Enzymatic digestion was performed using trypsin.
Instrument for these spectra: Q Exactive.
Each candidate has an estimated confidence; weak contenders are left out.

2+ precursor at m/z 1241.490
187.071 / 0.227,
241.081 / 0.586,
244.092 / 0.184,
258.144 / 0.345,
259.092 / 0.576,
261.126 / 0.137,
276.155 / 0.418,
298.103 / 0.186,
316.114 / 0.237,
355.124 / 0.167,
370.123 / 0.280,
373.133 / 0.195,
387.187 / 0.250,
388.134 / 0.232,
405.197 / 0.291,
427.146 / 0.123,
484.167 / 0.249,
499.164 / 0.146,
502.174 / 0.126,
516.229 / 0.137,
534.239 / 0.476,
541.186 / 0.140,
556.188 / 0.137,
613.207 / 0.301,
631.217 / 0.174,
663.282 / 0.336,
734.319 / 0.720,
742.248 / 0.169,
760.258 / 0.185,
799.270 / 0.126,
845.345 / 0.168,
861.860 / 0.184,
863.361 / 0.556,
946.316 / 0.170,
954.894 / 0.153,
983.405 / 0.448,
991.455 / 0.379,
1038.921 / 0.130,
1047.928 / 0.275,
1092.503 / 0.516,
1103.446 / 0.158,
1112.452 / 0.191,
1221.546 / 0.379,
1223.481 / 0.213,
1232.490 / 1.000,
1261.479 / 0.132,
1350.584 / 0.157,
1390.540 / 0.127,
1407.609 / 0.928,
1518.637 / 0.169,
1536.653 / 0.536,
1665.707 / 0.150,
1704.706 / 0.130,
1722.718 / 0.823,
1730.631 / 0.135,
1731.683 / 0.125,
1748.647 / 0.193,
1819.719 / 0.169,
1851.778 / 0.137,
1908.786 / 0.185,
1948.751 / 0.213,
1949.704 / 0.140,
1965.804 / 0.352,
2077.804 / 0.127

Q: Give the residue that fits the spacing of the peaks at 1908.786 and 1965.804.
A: The step is 57.018; glycine (G) has residue mass 57.021 and matches it.

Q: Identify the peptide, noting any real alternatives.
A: EEEEGGEGEEGEETKEAEEEEK
Probability: 99%

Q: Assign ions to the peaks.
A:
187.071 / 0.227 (internal EG),
241.081 / 0.586 (b(2)-H2O),
244.092 / 0.184 (internal EGG),
258.144 / 0.345 (y(2)-H2O),
259.092 / 0.576 (b(2)),
261.126 / 0.137 (unknown),
276.155 / 0.418 (y(2)),
298.103 / 0.186 (internal EEG-H2O),
316.114 / 0.237 (internal EEG),
355.124 / 0.167 (unknown),
370.123 / 0.280 (b(3)-H2O),
373.133 / 0.195 (internal EEGG),
387.187 / 0.250 (y(3)-H2O),
388.134 / 0.232 (b(3)),
405.197 / 0.291 (y(3)),
427.146 / 0.123 (unknown),
484.167 / 0.249 (unknown),
499.164 / 0.146 (b(4)-H2O),
502.174 / 0.126 (unknown),
516.229 / 0.137 (y(4)-H2O),
534.239 / 0.476 (y(4)),
541.186 / 0.140 (unknown),
556.188 / 0.137 (b(5)-H2O),
613.207 / 0.301 (b(6)-H2O),
631.217 / 0.174 (b(6)),
663.282 / 0.336 (y(5)),
734.319 / 0.720 (y(6)),
742.248 / 0.169 (b(7)-H2O),
760.258 / 0.185 (b(7)),
799.270 / 0.126 (b(8)-H2O),
845.345 / 0.168 (y(7)-H2O),
861.860 / 0.184 (y(15)++),
863.361 / 0.556 (y(7)),
946.316 / 0.170 (b(9)),
954.894 / 0.153 (y(17)++),
983.405 / 0.448 (y(18)++),
991.455 / 0.379 (y(8)),
1038.921 / 0.130 (y(19)-H2O++),
1047.928 / 0.275 (y(19)++),
1092.503 / 0.516 (y(9)),
1103.446 / 0.158 (y(20)-H2O++),
1112.452 / 0.191 (y(20)++),
1221.546 / 0.379 (y(10)),
1223.481 / 0.213 (unknown),
1232.490 / 1.000 (p-H2O++),
1261.479 / 0.132 (unknown),
1350.584 / 0.157 (y(11)),
1390.540 / 0.127 (unknown),
1407.609 / 0.928 (y(12)),
1518.637 / 0.169 (y(13)-H2O),
1536.653 / 0.536 (y(13)),
1665.707 / 0.150 (y(14)),
1704.706 / 0.130 (y(15)-H2O),
1722.718 / 0.823 (y(15)),
1730.631 / 0.135 (b(16)-H2O),
1731.683 / 0.125 (unknown),
1748.647 / 0.193 (b(16)),
1819.719 / 0.169 (unknown),
1851.778 / 0.137 (unknown),
1908.786 / 0.185 (y(17)),
1948.751 / 0.213 (b(18)),
1949.704 / 0.140 (unknown),
1965.804 / 0.352 (y(18)),
2077.804 / 0.127 (unknown)